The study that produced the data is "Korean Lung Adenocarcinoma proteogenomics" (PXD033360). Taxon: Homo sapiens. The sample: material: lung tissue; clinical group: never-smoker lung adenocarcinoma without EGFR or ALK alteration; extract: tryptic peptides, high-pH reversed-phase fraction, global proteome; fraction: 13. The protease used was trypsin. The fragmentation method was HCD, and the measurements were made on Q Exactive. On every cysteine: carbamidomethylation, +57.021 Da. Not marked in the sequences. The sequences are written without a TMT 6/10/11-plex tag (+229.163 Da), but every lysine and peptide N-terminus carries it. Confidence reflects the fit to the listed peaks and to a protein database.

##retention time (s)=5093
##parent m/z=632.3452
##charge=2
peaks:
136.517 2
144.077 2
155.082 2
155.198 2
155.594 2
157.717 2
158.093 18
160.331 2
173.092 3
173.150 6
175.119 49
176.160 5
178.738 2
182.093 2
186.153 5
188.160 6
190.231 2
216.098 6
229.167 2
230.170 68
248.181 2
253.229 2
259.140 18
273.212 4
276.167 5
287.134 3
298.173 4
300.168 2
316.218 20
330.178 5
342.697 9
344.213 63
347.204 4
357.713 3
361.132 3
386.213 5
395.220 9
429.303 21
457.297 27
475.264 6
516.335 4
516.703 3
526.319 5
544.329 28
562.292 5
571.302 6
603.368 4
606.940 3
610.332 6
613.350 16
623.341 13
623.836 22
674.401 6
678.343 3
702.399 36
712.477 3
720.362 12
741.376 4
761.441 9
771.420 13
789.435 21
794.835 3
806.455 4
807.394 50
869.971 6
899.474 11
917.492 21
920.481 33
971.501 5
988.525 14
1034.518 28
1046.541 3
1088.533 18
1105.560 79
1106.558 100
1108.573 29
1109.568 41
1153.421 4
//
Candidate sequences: {"NLSSASQATR": "very strong"}
Mods: only the fixed ones
Elemental formula: C48[13C]4H91N16[15N]O19
Explained intensity: 60%
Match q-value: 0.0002
Precursor neutral mass: 1262.676 Da
Order not fixed by the main ion series: S4-A5
Fragment assignments: [(155.082, "internal AT-H2O"), (158.093, "y1-NH3+"), (173.092, "internal AT"), (175.119, "y1+"), (216.098, "internal SQ"), (230.170, "whole tag"), (259.140, "y2-NH3+"), (276.167, "y2+"), (287.134, "internal ASQ"), (316.218, "a1+"), (330.178, "y3-NH3+"), (344.213, "b1+"), (347.204, "y3+"), (429.303, "a2+"), (457.297, "b2+"), (475.264, "y4+"), (516.335, "a3+"), (526.319, "b3-H2O+"), (544.329, "b3+"), (562.292, "y5+"), (613.350, "b4-H2O+"), (623.341, "precursor-H2O++"), (623.836, "precursor-NH3++"), (674.401, "a5+"), (702.399, "b5+"), (720.362, "y7+"), (761.441, "a6+"), (771.420, "b6-H2O+"), (789.435, "b6+"), (807.394, "y8+"), (899.474, "b7-H2O+"), (917.492, "b7+"), (920.481, "y9+"), (971.501, "b8-NH3+"), (988.525, "b8+")]